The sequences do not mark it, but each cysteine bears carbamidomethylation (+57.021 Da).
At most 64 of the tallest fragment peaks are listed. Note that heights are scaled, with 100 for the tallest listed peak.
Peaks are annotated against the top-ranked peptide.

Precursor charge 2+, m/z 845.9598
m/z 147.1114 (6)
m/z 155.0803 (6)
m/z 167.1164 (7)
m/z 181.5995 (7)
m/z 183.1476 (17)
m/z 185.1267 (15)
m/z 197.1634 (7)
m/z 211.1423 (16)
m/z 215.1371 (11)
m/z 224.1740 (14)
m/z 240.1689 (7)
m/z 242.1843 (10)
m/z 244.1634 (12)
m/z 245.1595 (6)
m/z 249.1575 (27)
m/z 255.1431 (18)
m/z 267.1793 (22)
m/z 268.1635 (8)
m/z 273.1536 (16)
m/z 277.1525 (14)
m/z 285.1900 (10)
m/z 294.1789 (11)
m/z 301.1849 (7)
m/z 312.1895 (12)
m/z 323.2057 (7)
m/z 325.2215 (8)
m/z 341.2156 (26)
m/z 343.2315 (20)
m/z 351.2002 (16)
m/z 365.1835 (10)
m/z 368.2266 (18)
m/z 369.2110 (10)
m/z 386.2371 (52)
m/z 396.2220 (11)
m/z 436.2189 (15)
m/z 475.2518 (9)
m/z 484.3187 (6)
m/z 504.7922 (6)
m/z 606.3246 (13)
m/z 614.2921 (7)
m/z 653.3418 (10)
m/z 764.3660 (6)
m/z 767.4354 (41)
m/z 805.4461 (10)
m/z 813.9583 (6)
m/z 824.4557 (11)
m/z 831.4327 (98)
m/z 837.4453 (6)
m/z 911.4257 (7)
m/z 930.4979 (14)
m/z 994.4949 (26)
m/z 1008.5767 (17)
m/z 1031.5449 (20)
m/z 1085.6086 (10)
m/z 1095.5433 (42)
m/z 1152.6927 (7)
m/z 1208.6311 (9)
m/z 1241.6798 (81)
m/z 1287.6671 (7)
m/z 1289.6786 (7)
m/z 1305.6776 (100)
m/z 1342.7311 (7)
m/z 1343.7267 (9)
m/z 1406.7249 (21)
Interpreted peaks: y_12 (1305.6776), y_8 (831.4327), y_12-CH4SO (1241.6798), b_3 (386.2371), y_10 (1095.5433), y_8-CH4SO (767.4354), y_9 (994.4949), b_2-H2O (267.1793), y_13 (1406.7249), y_10-CH4SO (1031.5449), b_3-H2O (368.2266), int(PI-CO) (183.1476), int(PI) (211.1423), int(LA) (185.1267), y_4 (436.2189), y_9-CH4SO (930.4979), y_6 (606.3246), int(LTP) (312.1895), int(LT) (215.1371), int(LTP-H2O) (294.1789), int(PQGL) (396.2220), y_12(2+) (653.3418), y_3 (365.1835), b_3-NH3 (369.2110), b_2 (285.1900), y_11 (1208.6311), int(PITY) (475.2518), y_13-CH4SO+i (1343.7267), b_2-NH3 (268.1635), y_13-CH4SO (1342.7311), int(PQGLAM[Oxidation]) (614.2921), y_12-H2O (1287.6671), y_3-CH4SO (301.1849), prec-NH3(2+) (837.4453), prec-CH4SO(2+) (813.9583), y_1 (147.1114)
Ranked matches:
* [Carbamyl]-KLTPITYPQGLAM[Oxidation]AK	85%
Theoretical neutral mass: 1689.9124 Da
Mass error: -4.3 ppm
Species: Mus musculus
Observed mass: 1689.905 Da
Order not shown by the fragments: K1-L2, P8-Q9, G10-L11, M13-A14

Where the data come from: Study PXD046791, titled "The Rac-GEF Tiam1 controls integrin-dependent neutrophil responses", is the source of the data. The sample was sourced from Mus musculus. The study asks how the Rac-GEF Tiam1 controls neutrophil adhesion, migration and effector responses. Proteins binding nucleotide-free GST-Rac1-G15A were pulled down from fMLP-stimulated wild type and Tiam1 knockout mouse neutrophils and identified by mass spectrometry. Sample conditions: material: neutrophils; treatment: fMLP; bait GST-Rac1-G15A; extract: GST-Rac1-G15A pull-down, high-pH reversed-phase fractions. Protease for the digest: trypsin. Spectra were recorded on Orbitrap Fusion Lumos using HCD fragmentation.